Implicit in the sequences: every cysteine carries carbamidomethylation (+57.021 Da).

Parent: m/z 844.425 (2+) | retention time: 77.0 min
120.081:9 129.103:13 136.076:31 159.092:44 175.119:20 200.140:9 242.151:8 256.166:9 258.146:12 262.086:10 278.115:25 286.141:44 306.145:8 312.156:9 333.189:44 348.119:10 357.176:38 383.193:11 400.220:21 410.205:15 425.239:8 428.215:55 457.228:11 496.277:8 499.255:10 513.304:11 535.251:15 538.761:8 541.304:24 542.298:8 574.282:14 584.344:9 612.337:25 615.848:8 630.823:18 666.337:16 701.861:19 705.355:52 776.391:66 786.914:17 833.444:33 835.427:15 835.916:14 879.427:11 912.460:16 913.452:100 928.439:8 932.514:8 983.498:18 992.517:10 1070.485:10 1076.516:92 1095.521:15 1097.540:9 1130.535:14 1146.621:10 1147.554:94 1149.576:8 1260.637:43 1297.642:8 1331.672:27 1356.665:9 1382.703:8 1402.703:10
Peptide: DGLAALAYHAGLSDSAR
ID confidence: very high
Elemental formula: C72H114N22O25 | Calculated mass: 1686.8325 Da | Backbone bonds with an ion: 12 of 16 | Neutral mass: 1686.835 Da | Residues whose order the peaks leave open: G2-L3, G11-L12, S13-D14, S15-A16
Annotated peaks: 136.076 Y immonium; 175.119 y1; 242.151 GLA internal; 256.166 LAA internal; 258.146 a3; 286.141 b3; 333.189 y3; 357.176 b4; 400.220 a5; 410.205 b5-H2O; 428.215 b5; 457.228 y9^2; 513.304 a6; 535.251 y5; 538.761 y10^2; 541.304 b6; 574.282 y11^2; 584.344 a7; 612.337 b7; 630.823 y12^2; 666.337 y13^2; 701.861 y14^2; 705.355 y7; 776.391 y8; 786.914 y16^2; 835.427 precursor-H2O^2; 835.916 precursor-NH3^2; 912.460 b9; 913.452 y9; 983.498 b10; 1076.516 y10; 1130.535 y11-NH3; 1147.554 y11; 1260.637 y12; 1331.672 y13; 1402.703 y14

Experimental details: Organism: Homo sapiens. Protease: trypsin. Fragmentation | HCD.